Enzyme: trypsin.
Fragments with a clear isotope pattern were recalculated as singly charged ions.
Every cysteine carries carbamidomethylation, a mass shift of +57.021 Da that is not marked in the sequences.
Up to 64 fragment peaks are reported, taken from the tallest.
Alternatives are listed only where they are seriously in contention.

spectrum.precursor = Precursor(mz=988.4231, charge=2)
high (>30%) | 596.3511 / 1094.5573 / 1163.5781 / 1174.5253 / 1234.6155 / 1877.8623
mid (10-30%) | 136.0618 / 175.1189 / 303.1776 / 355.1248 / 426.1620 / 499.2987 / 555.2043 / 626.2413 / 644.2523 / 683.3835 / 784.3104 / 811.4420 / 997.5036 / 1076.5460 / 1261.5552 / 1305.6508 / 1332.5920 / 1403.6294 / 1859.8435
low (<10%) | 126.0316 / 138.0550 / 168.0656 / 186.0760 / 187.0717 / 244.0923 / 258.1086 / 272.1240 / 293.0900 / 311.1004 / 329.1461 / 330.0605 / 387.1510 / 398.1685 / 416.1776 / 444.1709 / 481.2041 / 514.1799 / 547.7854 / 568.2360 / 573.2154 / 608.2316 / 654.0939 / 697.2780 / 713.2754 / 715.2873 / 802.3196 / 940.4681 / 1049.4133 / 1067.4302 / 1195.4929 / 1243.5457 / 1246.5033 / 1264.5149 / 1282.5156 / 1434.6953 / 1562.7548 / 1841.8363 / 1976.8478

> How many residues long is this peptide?
The peptide has 19 residues.

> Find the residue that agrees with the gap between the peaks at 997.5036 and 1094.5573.
gap=97.0537; residue=proline (P); residue mass=97.0528

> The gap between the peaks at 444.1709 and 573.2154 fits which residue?
The gap is 129.0445, which matches glutamate (E), residue mass 129.0426.

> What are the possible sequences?
EGEGAEAAS(+79.97)PGEQSPPVQR
Certainty: very strong

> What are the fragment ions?
y1 175.1189
b2 187.0717
internal-GEG 244.0923
internal-EQ 258.1086
internal-AEA 272.1240
y2 303.1776
internal-GAEA 329.1461
b4-H2O 355.1248
internal-EGAE 387.1510
a5 416.1776
b5-H2O 426.1620
b5 444.1709
y4 499.2987
y10++ 547.7854
b6-H2O 555.2043
b6 573.2154
y5 596.3511
b7-H2O 626.2413
b7 644.2523
y6 683.3835
b8-H2O 697.2780
b8 715.2873
b9-H3PO4 784.3104
y7 811.4420
y9 997.5036
b12-H3PO4 1067.4302
y10-H2O 1076.5460
y10 1094.5573
y11-H3PO4 1163.5781
b13-H3PO4 1195.4929
y12-H3PO4 1234.6155
y11-H2O 1243.5457
y11 1261.5552
b14-H3PO4 1282.5156
y13-H3PO4 1305.6508
y12 1332.5920
y13 1403.6294
y14-H3PO4 1434.6953
y16-H3PO4 1562.7548